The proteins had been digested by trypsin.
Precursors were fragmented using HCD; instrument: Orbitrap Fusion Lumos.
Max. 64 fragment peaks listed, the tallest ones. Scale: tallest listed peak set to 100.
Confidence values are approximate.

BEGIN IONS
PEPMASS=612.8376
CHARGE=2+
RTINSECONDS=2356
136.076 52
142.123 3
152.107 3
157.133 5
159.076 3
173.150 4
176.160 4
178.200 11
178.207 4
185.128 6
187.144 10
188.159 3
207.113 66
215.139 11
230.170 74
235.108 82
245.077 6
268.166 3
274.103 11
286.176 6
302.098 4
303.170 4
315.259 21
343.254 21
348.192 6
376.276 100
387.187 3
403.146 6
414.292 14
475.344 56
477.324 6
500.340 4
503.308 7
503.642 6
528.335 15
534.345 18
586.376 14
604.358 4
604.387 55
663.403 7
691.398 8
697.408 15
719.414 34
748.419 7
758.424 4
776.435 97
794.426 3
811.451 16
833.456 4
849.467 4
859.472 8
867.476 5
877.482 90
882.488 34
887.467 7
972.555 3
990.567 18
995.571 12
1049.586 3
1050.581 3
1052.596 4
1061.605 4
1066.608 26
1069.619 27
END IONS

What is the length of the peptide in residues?
Number of residues: 9.

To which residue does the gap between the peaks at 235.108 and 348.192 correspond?
Gap 113.084: leucine or isoleucine (L/I), residue mass 113.084.

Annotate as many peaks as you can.
  376.276 y1 +K[+229.1629]
  475.344 y2 +V
  604.387 y3 +E
  719.414 y4 +D
  776.435 y5 +G
  877.482 y6 +T
  990.567 y7 +L
  1061.605 y8 +A
  235.108 b2 +YA
  348.192 b3 +L
  586.376 y3-H2O
  758.424 y5-H2O
  859.472 y6-H2O
  972.555 y7-H2O
  207.113 a2
  157.133 int(AL-CO)
  159.076 int(TG)
  185.128 int(AL)
  187.144 int(LT-CO)
  215.139 int(LT)
  245.077 int(DE)
  268.166 int(ALT-H2O)
  274.103 int(TGD)
  286.176 int(ALT)
  302.098 int(GDE)
  387.187 int(LTGD)
  403.146 int(TGDE)
  136.076 Imm-Y
  230.170 whole tag

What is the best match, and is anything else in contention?
YALTGDEVK[+229.1629]
Match confidence: 99%